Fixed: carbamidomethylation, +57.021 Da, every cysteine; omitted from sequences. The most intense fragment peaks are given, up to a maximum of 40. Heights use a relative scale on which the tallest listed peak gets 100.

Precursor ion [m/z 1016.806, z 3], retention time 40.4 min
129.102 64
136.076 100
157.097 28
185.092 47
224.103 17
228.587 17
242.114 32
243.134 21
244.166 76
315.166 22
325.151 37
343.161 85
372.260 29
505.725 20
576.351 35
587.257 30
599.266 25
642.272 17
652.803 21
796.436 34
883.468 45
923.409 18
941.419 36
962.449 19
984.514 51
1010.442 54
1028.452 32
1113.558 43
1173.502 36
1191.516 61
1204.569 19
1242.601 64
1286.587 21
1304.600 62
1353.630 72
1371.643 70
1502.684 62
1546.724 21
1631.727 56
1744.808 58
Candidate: PSGTPSDEGISYILEMEEETSGYGFKPK (confidence 99%)
PTMs: none; Chemical formula: C134H202N30O49S; Explained intensity: 92%; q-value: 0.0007; Protein match: Fibronectin type-III domain-containing protein 3A (FNDC3A, Q9Y2H6); Precursor neutral mass: 3047.396 Da
Matched peaks: y2 244.17 | y3 372.26 | y5 576.35 | y7 796.44 | y8 883.47 | y9 984.51 | y10 1113.56 | y11 1242.60 | y12 1371.64 | y13 1502.68 | y14 1631.73 | y15 1744.81 | y24^2+ 1353.63 | b2 185.09 | b3 242.11 | b4 343.16 | b7 642.27 | b10 941.42 | b11 1028.45 | b12 1191.52 | b13 1304.60 | b15 1546.72 | y1-H2O 129.10 | b3-H2O 224.10 | b4-H2O 325.15 | b10-H2O 923.41 | b11-H2O 1010.44 | b12-H2O 1173.50 | b13-H2O 1286.59 | a2 157.10 | a4 315.17 | int. LE 243.13 | int. PSDEGI 599.27 | Y immonium 136.08

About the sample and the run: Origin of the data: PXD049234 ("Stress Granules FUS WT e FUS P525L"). Biological source: Homo sapiens. Sample details: material: stress granule immunoprecipitate; genotype: FUS wild type; treatment: anti-GFP pull-down (GFP-G3BP1); stress: sodium arsenite 0.5 mM. Protease: trypsin. The mass spectrometer used was Orbitrap Exploris 480, with HCD as the fragmentation method.